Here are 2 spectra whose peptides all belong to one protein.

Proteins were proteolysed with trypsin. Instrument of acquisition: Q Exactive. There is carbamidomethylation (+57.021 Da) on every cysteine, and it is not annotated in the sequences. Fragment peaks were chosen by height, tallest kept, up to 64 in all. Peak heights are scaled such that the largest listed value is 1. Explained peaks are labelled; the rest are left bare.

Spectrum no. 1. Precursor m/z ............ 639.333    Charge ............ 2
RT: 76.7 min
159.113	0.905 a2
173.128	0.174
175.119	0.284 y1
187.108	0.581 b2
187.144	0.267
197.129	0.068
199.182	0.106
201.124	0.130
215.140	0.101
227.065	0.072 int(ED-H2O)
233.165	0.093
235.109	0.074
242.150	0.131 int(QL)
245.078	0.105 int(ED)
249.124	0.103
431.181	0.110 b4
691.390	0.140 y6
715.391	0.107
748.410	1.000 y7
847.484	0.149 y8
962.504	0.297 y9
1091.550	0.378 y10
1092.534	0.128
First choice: SVEDVGGQLFAR [90%]

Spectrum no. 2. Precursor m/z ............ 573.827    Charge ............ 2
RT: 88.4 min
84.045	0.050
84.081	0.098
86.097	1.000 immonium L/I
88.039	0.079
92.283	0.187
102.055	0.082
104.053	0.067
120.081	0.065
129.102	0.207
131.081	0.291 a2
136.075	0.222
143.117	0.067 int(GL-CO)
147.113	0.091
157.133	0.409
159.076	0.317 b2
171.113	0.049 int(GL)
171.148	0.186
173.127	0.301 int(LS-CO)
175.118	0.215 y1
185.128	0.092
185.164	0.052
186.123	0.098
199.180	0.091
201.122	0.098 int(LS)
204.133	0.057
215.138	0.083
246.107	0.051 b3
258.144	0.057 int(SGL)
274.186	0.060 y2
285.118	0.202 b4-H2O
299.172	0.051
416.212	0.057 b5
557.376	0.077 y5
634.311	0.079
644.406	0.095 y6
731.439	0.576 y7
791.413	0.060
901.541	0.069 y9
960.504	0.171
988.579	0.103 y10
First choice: SASGLSSAVIVR [99%]

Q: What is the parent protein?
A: Peptidase M16 N-terminal domain-containing protein (THAPSDRAFT_23111, B8C5T0, Thalassiosira pseudonana).

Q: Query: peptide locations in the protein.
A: SASGLSSAVIVR (95-106), SVEDVGGQLFAR (107-118).

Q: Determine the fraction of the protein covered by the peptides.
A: Coverage 6% (24/426 residues).